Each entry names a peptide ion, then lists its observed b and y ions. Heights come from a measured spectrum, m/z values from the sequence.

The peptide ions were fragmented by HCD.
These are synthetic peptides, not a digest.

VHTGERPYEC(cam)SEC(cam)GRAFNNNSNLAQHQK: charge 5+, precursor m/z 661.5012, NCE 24
147.113 | 9 = y1 / 237.135 | 100 = b2
275.171 | 13 = y2 / 306.167 | 6 = y5^2
338.182 | 14 = b3 / 362.709 | 12 = y6^2
412.230 | 14 = y3 / 419.730 | 8 = y7^2
463.246 | 14 = y8^2 / 540.289 | 15 = y4
577.289 | 6 = y10^2 / 611.326 | 65 = y5
679.628 | 10 = b17^3 / 717.643 | 23 = b18^3
723.309 | 6 = b12^2 / 724.410 | 33 = y6
755.657 | 28 = b19^3 / 793.671 | 31 = b20^3
822.682 | 15 = b21^3 / 838.453 | 28 = y7
860.696 | 21 = b22^3 / 898.391 | 8 = b23^3
925.485 | 12 = y8

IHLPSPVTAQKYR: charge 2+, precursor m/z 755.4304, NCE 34
175.119 | 19 = y1 / 251.150 | 94 = b2
364.234 | 65 = b3 / 481.775 | 6 = y8^2
525.291 | 3 = y9^2 / 573.817 | 6 = y10^2
630.359 | 3 = y11^2 / 766.421 | 3 = y6
962.542 | 7 = y8 / 1049.574 | 3 = y9
1146.627 | 100 = y10 / 1259.711 | 16 = y11

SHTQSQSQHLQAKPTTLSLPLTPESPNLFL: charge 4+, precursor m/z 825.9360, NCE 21
132.102 | 4 = y1 / 225.098 | 5 = b2
279.170 | 68 = y2 / 454.204 | 4 = b4
603.350 | 17 = y5 / 625.322 | 7 = b17^3
631.797 | 4 = b11^2 / 654.333 | 5 = b18^3
690.382 | 7 = y6 / 692.027 | 50 = b19^3
724.378 | 19 = b20^3 / 731.363 | 5 = b13^2
762.073 | 35 = b21^3 / 795.756 | 100 = b22^3
828.106 | 6 = b23^3 / 871.121 | 11 = b24^3
900.131 | 35 = b25^3 / 916.477 | 58 = y8
937.479 | 7 = b17^2 / 970.497 | 58 = b27^3
980.995 | 4 = b18^2 / 1008.191 | 52 = b28^3
1017.525 | 11 = y9 / 1037.537 | 68 = b19^2
1130.609 | 6 = y10 / 1142.606 | 9 = b21^2
1193.130 | 43 = b22^2 / 1227.662 | 14 = y11
1349.693 | 9 = b25^2

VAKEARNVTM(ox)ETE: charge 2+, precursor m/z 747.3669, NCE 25
148.060 | 4 = y1 / 171.113 | 3 = b2
249.108 | 13 = y2 / 299.208 | 3 = b3
378.151 | 6 = y3 / 428.250 | 7 = b4
485.277 | 2 = b9^2 / 499.287 | 2 = b5
525.186 | 9 = y4 / 558.795 | 13 = b10^2
623.316 | 62 = b11^2 / 626.234 | 11 = y5
655.389 | 4 = b6 / 662.314 | 29 = y11^2
673.840 | 100 = b12^2 / 697.833 | 11 = y12^2
769.432 | 3 = b7 / 839.345 | 2 = y7
868.500 | 19 = b8 / 969.548 | 12 = b9
995.446 | 4 = y8 / 1066.483 | 9 = y9
1116.583 | 12 = b10 / 1195.526 | 12 = y10
1245.626 | 8 = b11 / 1323.621 | 2 = y11
1346.673 | 1 = b12

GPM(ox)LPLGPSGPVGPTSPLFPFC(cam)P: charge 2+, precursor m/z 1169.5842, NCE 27
116.071 | 1 = y1 / 276.101 | 53 = y2
302.117 | 7 = b3 / 415.201 | 11 = b4
423.170 | 4 = y3 / 512.254 | 2 = b5
520.222 | 100 = y4 / 625.338 | 15 = b6
667.291 | 20 = y5 / 682.359 | 12 = b7
780.375 | 1 = y6 / 866.444 | 6 = b9
877.428 | 11 = y7 / 923.466 | 7 = b10
964.460 | 2 = y8 / 1119.587 | 33 = b12
1162.560 | 2 = y10 / 1176.608 | 13 = b13
1219.582 | 7 = y11 / 1374.709 | 6 = b15
1415.703 | 1 = y13 / 1461.741 | 20 = b16
1472.724 | 3 = y14 / 1656.809 | 1 = y16
1671.877 | 15 = b18 / 1713.830 | 2 = y17
1818.946 | 55 = b19 / 1923.967 | 1 = y19

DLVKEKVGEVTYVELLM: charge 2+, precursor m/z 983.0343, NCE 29
150.058 | 5 = y1 / 229.118 | 40 = b2
263.142 | 19 = y2 / 328.187 | 17 = b3
376.226 | 6 = y3 / 505.269 | 9 = y4
585.324 | 8 = b5 / 599.838 | 3 = b11^2
604.337 | 4 = y5 / 681.369 | 21 = b12^2
713.419 | 9 = b6 / 730.903 | 20 = b13^2
767.401 | 4 = y6 / 795.425 | 100 = b14^2
812.488 | 13 = b7 / 851.967 | 75 = b15^2
908.509 | 25 = b16^2 / 998.552 | 9 = b9
1097.620 | 17 = b10 / 1198.668 | 6 = b11
1361.731 | 5 = b12 / 1460.800 | 5 = b13